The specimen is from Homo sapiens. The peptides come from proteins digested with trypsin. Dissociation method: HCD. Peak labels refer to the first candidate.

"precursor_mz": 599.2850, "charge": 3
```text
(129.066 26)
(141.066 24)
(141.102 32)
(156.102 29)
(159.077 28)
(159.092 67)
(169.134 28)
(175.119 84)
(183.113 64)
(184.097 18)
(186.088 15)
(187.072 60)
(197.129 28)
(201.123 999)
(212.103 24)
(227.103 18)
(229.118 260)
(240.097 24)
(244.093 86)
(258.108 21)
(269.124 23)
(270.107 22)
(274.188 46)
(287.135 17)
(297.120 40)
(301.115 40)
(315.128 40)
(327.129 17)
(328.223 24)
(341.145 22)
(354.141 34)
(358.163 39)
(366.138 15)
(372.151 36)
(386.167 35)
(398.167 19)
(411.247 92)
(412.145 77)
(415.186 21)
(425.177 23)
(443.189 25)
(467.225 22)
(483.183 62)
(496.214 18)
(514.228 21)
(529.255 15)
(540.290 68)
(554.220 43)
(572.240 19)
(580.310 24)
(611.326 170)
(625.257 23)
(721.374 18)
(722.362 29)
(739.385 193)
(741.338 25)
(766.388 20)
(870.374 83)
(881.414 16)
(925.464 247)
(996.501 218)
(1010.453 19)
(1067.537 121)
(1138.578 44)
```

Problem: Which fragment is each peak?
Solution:
* 175.119 = y1 +R
* 274.188 = y2 +V
* 411.247 = y3 +H
* 540.290 = y4 +E
* 611.326 = y5 +A
* 739.385 = y6 +Q
* 925.464 = y7 +W
* 996.501 = y8 +A
* 1067.537 = y9 +A
* 1138.578 = y10 +A
* 229.118 = b2 +DL
* 358.163 = b3 +E
* 415.186 = b4 +G
* 721.374 = y6-H2O
* 722.362 = y6-NH3
* 201.123 = a2
* 129.066 = int(GA)
* 159.077 = int(EG-CO)
* 186.088 = int(GAG)
* 187.072 = int(EG)
* 240.097 = int(EGA-H2O)
* 244.093 = int(AGD)
* 258.108 = int(EGA)
* 301.115 = int(GAGD)
* 315.128 = int(EGAG)
* 159.092 = immonium W

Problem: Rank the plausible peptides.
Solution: DLEGAGDAAAWQAEHVR
ID confidence: high, 99%

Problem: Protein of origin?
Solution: Protein adenylyltransferase SelO, mitochondrial (SELENOO, Q9BVL4), residues 569 to 585.

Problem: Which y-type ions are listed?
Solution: y1, y2, y3, y4, y5, y6, y7, y8, y9 and y10.

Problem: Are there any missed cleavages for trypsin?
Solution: No missed sites.

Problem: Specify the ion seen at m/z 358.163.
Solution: The peak at m/z 358.163 is the ion b3, which here means the first 3 residues (DLE), charge 1+.